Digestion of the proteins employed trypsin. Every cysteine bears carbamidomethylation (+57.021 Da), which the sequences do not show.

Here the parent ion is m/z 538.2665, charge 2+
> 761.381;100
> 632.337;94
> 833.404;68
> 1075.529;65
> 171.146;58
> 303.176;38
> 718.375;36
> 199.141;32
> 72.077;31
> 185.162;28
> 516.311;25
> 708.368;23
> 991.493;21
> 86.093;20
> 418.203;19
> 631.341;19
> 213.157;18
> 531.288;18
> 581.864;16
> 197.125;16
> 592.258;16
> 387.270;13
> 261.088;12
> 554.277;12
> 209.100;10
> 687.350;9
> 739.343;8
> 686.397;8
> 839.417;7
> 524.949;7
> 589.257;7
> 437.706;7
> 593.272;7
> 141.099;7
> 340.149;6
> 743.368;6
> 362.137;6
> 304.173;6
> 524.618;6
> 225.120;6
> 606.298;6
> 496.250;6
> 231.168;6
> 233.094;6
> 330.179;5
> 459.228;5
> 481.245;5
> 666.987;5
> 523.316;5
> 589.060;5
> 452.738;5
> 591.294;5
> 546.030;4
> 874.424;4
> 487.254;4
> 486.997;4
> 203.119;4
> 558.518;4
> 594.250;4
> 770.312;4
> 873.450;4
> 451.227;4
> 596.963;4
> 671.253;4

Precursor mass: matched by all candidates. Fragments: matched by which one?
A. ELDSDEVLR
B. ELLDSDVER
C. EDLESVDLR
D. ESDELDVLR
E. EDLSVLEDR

Answer: A
Tally of matched b and y ions: 5 for A, 1 for B, 1 for C, 1 for D and 2 for E.

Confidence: 99%
Peak identities: 833.40 y7, 1075.53 precursor, 718.38 y6, 516.31 y4, 631.34 y5, 387.27 y3, 340.15 b3-18, 225.12 b2-18, 770.31 b7-18, 671.25 b6-18